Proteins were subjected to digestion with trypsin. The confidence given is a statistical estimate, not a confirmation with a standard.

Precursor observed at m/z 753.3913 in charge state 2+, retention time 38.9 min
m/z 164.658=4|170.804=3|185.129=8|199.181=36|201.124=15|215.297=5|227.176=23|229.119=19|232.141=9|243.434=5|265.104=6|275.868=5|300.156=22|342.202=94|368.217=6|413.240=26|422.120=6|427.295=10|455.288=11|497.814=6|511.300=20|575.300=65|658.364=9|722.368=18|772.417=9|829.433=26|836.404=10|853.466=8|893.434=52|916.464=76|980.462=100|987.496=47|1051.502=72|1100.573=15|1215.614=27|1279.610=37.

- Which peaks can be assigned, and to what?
  185.129 → internal LA
199.181 → a2
201.124 → internal LD-CO
227.176 → b2
229.119 → internal LD
232.141 → y2
300.156 → internal DLA
342.202 → b3
413.240 → internal LDLA
427.295 → a4
455.288 → b4
511.300 → y5-CH4SO
575.300 → y5
658.364 → y6-CH4SO
722.368 → y6
829.433 → y8-CH4SO
836.404 → y7
893.434 → y8
916.464 → y9-CH4SO
980.462 → y9
987.496 → y10-CH4SO
1051.502 → y10
1215.614 → y12-CH4SO
1279.610 → y12

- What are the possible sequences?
  LLDLASGNFPVM[+15.9949]GR (confidence 0.98)

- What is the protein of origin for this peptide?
  Probable alpha,alpha-trehalose-phosphate synthase [UDP-forming] 7 (TPS7, Q9LMI0), residues 9 to 22.

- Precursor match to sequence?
  The calculated m/z comes out at 753.3927, for an error of -1.8 ppm.

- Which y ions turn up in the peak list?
  y2, y5, y6, y7, y8, y9, y10 and y12.